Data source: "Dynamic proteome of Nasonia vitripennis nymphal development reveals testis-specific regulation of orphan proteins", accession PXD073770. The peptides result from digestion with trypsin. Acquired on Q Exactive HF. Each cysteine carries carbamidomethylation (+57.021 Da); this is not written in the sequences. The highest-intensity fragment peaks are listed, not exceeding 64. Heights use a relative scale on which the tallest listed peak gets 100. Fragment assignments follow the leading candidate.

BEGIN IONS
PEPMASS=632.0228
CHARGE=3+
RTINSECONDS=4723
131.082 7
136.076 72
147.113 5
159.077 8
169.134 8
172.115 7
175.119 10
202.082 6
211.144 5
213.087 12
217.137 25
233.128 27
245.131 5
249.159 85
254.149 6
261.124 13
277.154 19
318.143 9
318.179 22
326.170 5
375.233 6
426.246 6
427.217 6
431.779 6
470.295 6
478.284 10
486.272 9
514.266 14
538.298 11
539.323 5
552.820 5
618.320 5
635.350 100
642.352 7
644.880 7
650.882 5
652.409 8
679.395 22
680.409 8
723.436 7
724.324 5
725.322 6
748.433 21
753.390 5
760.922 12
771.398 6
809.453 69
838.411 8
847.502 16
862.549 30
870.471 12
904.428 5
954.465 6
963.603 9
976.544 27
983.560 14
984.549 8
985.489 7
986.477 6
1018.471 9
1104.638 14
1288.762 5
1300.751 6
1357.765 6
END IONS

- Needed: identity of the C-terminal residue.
  Arginine, R.

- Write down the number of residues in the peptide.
  Residues: 16.

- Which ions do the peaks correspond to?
  175.12 (y1), 375.23 (y3), 538.30 (y4), 635.35 (y5), 318.18 (y5++), 748.43 (y6), 847.50 (y7), 976.54 (y8), 1104.64 (y9), 552.82 (y9++), 1300.75 (y11), 650.88 (y11++), 1357.77 (y12), 679.40 (y12++), 760.92 (y13++), 809.45 (y14++), 277.15 (b2), 618.32 (y5-NH3), 249.16 (a2), 211.14 (int. IP), 233.13 (int. PY-CO), 254.15 (int. GPV), 261.12 (int. PY), 318.14 (int. PYG), 470.30 (int. KEVL), 514.27 (int. PYGPV), 136.08 (immonium Y)

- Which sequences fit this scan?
  * YIPYGPVKEVLPYLSR [99%]

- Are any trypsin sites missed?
  Yes; the enzyme missed 1, after K8.

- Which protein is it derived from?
  Proline dehydrogenase (A0A7M7QMS9), residues 553 to 568; it is shared, with other genes numbering 2.

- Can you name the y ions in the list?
  y1, y3, y4, y5, y6, y7, y8, y9, y11, y12, y13 and y14.